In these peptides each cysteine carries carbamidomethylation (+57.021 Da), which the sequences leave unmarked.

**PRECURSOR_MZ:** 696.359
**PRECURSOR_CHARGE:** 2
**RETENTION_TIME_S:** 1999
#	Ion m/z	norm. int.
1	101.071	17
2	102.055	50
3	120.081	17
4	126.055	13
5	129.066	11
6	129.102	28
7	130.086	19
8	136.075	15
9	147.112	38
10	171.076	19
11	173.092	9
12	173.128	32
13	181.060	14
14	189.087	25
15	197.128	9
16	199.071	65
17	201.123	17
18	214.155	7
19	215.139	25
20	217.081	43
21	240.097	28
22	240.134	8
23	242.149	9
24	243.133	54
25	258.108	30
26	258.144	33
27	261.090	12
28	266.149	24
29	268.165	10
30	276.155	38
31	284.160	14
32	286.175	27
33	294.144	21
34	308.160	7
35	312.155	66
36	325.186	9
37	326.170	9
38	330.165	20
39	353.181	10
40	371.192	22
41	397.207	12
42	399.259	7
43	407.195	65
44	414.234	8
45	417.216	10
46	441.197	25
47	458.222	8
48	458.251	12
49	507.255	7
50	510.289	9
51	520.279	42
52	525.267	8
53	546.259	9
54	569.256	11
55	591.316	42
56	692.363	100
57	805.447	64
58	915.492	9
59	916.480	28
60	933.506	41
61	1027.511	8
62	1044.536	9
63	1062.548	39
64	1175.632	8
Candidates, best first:
1) ESLEQITALMEK (almost certain)
PTMs: none | Molecular formula: C59H102N14O22S | Backbone bonds with an ion: 10 of 11 | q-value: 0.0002 | Organism: Methanothermobacter thermautotrophicus | Observed mass: 1390.703 Da
Fragment ions: imm Q (101.071); a1 (102.055); y1-H2O (129.102); y1-NH3 (130.086); y1 (147.112); int TA (173.092); int SL-CO (173.128); a2 (189.087); int IT-H2O (197.128); b2-H2O (199.071); int SL (201.123); int QI-CO (214.155); int IT (215.139); b2 (217.081); int EQ-H2O (240.097); int QI (242.149); int LE (243.133); int EQ (258.108); y2-H2O (258.144); int ME (261.090); int ITA-H2O (268.165); y2 (276.155); int ITA (286.175); b3-H2O (312.155); b3 (330.165); int LEQ-H2O (353.181); int LEQ (371.192); int ITAL (399.259); y3 (407.195); int QITA (414.234); int TALM (417.216); b4-H2O (441.197); int SLEQ (458.222); y8-H2O++ (458.251); y4 (520.279); b5-H2O (569.256); y5 (591.316); y6 (692.363); y7 (805.447); y8-H2O (915.492); y8-NH3 (916.480); y8 (933.506); y9-H2O (1044.536); y9 (1062.548); y10 (1175.632)

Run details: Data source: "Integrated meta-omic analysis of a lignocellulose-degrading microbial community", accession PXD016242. Recorded for this sample: organism: SEM1b microbial consortium (Ruminiclostridium thermocellum, Coprothermobacter proteolyticus, Methanothermobacter thermautotrophicus and others); material: cells from culture; medium: spruce cellulose medium; time: 18 h. For digestion, trypsin was used. Fragmentation by HCD; spectra measured on Q Exactive.